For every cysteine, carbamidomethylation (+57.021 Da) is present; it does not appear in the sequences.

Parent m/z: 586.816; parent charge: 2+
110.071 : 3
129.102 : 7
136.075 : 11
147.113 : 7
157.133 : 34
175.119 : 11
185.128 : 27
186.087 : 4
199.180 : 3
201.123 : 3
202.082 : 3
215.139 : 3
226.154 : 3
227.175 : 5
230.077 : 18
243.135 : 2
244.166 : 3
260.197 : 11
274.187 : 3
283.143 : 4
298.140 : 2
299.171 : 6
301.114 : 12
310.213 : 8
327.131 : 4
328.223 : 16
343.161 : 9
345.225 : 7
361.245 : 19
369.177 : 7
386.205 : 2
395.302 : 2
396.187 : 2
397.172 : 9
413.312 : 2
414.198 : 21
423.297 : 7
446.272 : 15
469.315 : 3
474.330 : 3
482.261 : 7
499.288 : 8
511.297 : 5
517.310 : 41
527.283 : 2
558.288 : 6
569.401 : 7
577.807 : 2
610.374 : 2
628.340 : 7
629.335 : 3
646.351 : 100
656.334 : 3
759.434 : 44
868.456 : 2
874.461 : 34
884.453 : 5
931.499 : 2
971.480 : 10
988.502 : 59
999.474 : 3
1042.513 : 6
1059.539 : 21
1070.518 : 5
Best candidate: LANDIEATAVR
Reliability: near certain, 99%
Modified residues: none
Theoretical neutral mass: 1171.6197 Da
Share of listed intensity explained: 74%
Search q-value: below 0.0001
Protein's organism: Homo sapiens
Peak assignments:
* 157.13 = a2
* 175.12 = y1
* 185.13 = b2
* 186.09 = int. AN
* 202.08 = int. ND-CO
* 215.14 = int. IE-CO
* 230.08 = int. ND
* 243.14 = int. IE
* 274.19 = y2
* 299.17 = b3
* 301.11 = int. AND
* 343.16 = int. NDI
* 345.23 = y3
* 386.21 = a4
* 396.19 = b4-H2O
* 397.17 = b4-NH3
* 414.20 = b4
* 446.27 = y4
* 499.29 = a5
* 517.31 = y5
* 527.28 = b5
* 577.81 = p-H2O++
* 628.34 = y6-H2O
* 646.35 = y6
* 759.43 = y7
* 874.46 = y8
* 971.48 = y9-NH3
* 988.50 = y9
* 1042.51 = y10-NH3
* 1059.54 = y10

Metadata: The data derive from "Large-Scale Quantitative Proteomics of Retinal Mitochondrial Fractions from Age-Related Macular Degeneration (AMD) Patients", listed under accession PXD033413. The sample originates from Homo sapiens. RPE pellets freeze/thawed, differential centrifugation to organelle-enriched fraction; surfactant cocktail extraction, precipitation, on-pellet tryptic digestion; nano-LC (65 cm C18, 180 min) Orbitrap Fusion Lumos DDA, HCD, 240k MS1 (IonStar label-free). Recorded for this sample: material: retinal pigment epithelium, organelle-enriched fraction; clinical group: no AMD (Minnesota Grading System stage 1). Digestion enzyme: trypsin. Acquisition was done on Orbitrap Fusion Lumos.